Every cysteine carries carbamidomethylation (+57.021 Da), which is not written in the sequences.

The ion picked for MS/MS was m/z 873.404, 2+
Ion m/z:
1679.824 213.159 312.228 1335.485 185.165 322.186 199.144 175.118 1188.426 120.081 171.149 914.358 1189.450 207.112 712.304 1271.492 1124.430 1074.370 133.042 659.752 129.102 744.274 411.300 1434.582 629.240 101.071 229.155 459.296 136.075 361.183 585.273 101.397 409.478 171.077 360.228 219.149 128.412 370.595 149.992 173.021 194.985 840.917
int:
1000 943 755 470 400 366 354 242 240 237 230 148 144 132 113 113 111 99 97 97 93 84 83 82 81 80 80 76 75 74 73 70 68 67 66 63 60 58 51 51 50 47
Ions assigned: 175.118 is y1 +R, 322.186 is y2 +F, 712.304 is y5 +QM(+15.99)D, 914.358 is y7 +SD, 1188.426 is y9 +NC, 1335.485 is y10 +F, 1434.582 is y11 +V, 213.159 is b2 +LV, 312.228 is b3 +V, 411.300 is b4 +V, 659.752 is y10-NH3 2+, 185.165 is a2, 171.149 is int VV-CO, 199.144 is int VV, 361.183 is int VFN, 101.071 is immonium Q, 120.081 is immonium F, 133.042 is immonium C(cam)
Best match: LVVVFNCSDQM(+15.99)DFR
Conf.: 99%
Modifications: oxidation on M11 | Elemental formula: C75H116N20O24S2 | Share of listed intensity explained: 64% | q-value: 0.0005 | From protein: Male fertility factor kl3 (kl-3, A8Y5B7) | Species: Drosophila melanogaster

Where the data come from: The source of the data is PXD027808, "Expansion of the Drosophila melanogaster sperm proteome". Material from Drosophila melanogaster was analysed. Conditions of this sample: strain: w1118; material: sperm from seminal vesicles; time: 7 days old; medium: cornmeal medium. The protease here was trypsin. MS/MS acquired on Q Exactive.